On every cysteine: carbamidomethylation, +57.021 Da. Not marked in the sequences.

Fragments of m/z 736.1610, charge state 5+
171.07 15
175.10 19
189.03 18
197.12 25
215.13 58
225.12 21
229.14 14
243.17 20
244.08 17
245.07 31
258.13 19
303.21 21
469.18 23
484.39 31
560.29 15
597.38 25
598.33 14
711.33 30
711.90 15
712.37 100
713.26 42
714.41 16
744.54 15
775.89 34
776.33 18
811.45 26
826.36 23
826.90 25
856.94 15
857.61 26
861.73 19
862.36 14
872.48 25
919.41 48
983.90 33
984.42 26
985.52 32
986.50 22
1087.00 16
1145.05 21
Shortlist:
1) RDIVLDVSSTSSEDSDEENEELNKLQALQEKR (prob. 0.90)
Mods: none | Molecular formula: C150H250N44O63 | Error: -0.7 ppm | From protein: Protein SREK1IP1 (SREK1IP1, Q8N9Q2) | Residues: 38-69 | Neutral mass: 3675.769 Da | Order not shown by the fragments: R1-V4, S8-E13, S15-E18, N19-L25, A27-L28, Q29-E30
Peak annotations:
mz,ion
175.10,y1
303.21,y2
560.29,y4
744.54,y6
872.48,y7
856.94,y14^2
1087.00,y18^2
1145.05,y19^2
484.39,b4
597.38,b5
712.37,b6
811.45,b7
985.52,y8 or b9
713.26,b6+i

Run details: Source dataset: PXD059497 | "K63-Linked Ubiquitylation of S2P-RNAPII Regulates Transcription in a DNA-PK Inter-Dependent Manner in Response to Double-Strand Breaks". The biological material was derived from Homo sapiens. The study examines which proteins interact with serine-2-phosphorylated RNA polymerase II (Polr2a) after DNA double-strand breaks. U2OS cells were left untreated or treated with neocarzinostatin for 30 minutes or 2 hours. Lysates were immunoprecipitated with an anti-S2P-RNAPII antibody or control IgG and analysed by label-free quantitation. The sample: strain: U2OS; material: cell lysate immunoprecipitate; treatment: neocarzinostatin; time: 2 h; antibody: S2P-RNAPII; extract: immunoprecipitation, on-bead digestion. The peptides come from proteins digested with trypsin. Instrument: Orbitrap Fusion Lumos (fragmentation by HCD). The fragment scans are low resolution (about ±0.5 m/z).